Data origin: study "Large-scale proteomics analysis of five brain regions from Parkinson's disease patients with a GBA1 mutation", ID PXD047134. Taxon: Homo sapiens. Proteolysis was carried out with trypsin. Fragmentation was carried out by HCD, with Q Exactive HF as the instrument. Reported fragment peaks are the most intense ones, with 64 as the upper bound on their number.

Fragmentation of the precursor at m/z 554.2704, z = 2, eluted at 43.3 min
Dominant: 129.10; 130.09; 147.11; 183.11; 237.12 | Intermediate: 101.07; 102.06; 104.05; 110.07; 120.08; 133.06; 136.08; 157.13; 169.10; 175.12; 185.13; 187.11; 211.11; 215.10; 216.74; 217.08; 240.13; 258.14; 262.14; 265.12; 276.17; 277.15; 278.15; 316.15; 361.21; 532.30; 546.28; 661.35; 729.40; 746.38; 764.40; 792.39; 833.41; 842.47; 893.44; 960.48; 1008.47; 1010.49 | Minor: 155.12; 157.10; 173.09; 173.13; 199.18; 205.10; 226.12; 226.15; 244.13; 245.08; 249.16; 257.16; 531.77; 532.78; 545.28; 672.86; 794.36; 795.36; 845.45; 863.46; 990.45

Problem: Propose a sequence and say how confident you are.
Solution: VDTMENSAIK
Match probability: 99%

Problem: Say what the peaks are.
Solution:
102.06 → E immonium
104.05 → M immonium
129.10 → y1-H2O
130.09 → y1-NH3
147.11 → y1
187.11 → a2
215.10 → b2
258.14 → y5-NH3++
316.15 → b3
661.35 → y6
792.39 → y7
893.44 → y8
990.45 → y9-H2O
1008.47 → y9
Probably mixed in: TYLRPDVDK (2+), giving y2 262.14, b2 265.12, y3 361.21, b6 746.38, y7 842.47, b7 845.45, b8 960.48